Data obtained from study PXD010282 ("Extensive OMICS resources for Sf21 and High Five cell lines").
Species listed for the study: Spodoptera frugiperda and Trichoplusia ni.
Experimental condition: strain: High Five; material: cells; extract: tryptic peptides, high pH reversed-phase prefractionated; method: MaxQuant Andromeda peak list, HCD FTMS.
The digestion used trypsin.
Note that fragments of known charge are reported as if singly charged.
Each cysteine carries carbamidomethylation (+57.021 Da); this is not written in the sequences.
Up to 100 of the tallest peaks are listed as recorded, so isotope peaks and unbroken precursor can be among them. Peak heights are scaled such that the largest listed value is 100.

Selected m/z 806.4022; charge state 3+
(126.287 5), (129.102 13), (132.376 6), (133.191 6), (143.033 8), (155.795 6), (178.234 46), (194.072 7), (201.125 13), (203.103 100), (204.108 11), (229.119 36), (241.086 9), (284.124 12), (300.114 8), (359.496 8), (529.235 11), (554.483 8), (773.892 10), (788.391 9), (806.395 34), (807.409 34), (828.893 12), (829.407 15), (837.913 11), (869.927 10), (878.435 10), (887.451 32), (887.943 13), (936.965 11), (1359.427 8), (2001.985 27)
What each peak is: 203.103: y2, 229.119: b2, 837.913: b14²⁺, 887.451: b15²⁺, 936.965: b16²⁺, 2001.985: b17, 300.114: y3-NH3, 828.893: b14-H2O²⁺, 829.407: b14-NH3²⁺, 878.435: b15-H2O²⁺, 201.125: a2, 204.108: y2 M+1
Possible identities:
1) EVVEFKPHPQHMNTVVEVNPS (0.90)
Mods: none
Calculated mass: 2416.1845 Da
Precursor error: +0.1 ppm
Matched intensity: 52%
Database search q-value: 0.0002
Taxon: Trichoplusia ni